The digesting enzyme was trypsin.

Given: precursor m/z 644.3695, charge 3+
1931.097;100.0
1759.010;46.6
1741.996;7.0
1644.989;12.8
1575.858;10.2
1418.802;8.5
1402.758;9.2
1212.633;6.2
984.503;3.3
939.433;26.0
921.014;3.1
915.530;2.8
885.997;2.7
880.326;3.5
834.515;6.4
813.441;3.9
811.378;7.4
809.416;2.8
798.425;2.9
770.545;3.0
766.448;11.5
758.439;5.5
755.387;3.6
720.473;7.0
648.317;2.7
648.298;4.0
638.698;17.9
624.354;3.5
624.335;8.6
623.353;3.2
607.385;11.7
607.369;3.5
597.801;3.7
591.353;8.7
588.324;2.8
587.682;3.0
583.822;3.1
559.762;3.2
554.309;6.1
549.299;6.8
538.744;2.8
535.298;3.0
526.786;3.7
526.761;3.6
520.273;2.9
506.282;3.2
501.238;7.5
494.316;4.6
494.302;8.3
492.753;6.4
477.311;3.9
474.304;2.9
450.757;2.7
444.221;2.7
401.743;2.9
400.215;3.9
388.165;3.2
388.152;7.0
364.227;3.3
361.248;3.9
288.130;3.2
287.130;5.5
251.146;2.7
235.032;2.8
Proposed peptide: TANLLREEGLNIIHLPK
Confidence in the match: near certain, 99%
PTMs: none
Precursor error: -6.9 ppm
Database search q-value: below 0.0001
Peak identities: b3 (287.130); b4 (400.215); y8++ (474.304); b9++ (492.753); y4 (494.302); b10++ (549.299); b11-NH3++ (597.801); y5 (607.385); y11-NH3++ (623.353); p-NH3+++ (638.698); y6 (720.473); y13++ (766.448); y7 (834.515); y16++ (915.530); b9 (984.503); y12 (1418.802); y14 (1644.989); y15-NH3 (1741.996); y15 (1759.010); p (1931.097)